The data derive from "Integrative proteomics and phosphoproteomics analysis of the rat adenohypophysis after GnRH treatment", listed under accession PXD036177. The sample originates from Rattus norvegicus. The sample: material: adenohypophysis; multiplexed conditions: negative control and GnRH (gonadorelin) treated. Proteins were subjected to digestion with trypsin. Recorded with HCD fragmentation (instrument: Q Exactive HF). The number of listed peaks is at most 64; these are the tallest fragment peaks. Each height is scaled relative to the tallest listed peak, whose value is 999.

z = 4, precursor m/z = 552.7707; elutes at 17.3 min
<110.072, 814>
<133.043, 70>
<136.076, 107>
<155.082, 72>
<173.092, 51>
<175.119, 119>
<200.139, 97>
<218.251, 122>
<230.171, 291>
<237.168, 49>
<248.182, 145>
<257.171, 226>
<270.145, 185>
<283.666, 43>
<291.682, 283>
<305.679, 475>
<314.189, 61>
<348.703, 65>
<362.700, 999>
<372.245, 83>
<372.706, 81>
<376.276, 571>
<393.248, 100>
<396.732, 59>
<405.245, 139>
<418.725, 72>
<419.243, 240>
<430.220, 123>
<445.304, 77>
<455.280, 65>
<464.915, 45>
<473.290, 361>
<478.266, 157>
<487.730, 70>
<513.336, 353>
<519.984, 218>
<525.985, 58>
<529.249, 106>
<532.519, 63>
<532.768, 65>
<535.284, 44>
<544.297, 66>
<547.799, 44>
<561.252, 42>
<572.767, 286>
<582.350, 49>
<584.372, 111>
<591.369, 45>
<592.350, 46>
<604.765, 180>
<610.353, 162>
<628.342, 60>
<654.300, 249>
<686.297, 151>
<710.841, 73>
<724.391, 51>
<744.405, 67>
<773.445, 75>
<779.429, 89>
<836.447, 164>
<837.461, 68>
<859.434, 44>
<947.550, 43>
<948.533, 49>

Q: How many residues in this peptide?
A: It contains 15 residues.

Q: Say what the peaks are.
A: {"y(1) +K[TMT6plex]": 376.28, "y(2) +H": 513.34, "y(2)(2+)": 257.17, "y(3) +A": 584.37, "y(4) +C[Carbamidomethyl]": 744.41, "y(4)(2+)": 372.71, "y(5) +D": 859.43, "y(5)(2+)": 430.22, "y(6)(2+) +D": 487.73, "y(7)(2+) +M[Oxidation]": 561.25, "y(8)(2+) +S": 604.77, "y(9)(2+) +Y": 686.30, "b(2) +[TMT6plex]-AA": 372.25, "b(3) +T": 473.29, "b(4) +H": 610.35, "b(4)(2+)": 305.68, "b(5) +N": 724.39, "b(5)(2+)": 362.70, "b(6)(2+) +L": 419.24, "b(8)(2+) +YS": 544.30, "y(7)-CH4SO(2+)": 529.25, "y(8)-CH4SO(2+)": 572.77, "y(9)-CH4SO(2+)": 654.30, "b(3)-H2O": 455.28, "b(4)-H2O": 592.35, "b(8)-H2O(2+)": 535.28, "a(3)": 445.30, "int(AT-H2O)": 155.08, "int(AT)": 173.09, "immonium H": 110.07, "immonium C(cam)": 133.04, "immonium Y": 136.08, "whole tag": 230.17}

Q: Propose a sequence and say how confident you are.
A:
1. [TMT6plex]-AATHNLYSM[Oxidation]DDC[Carbamidomethyl]AHK[TMT6plex] (99%)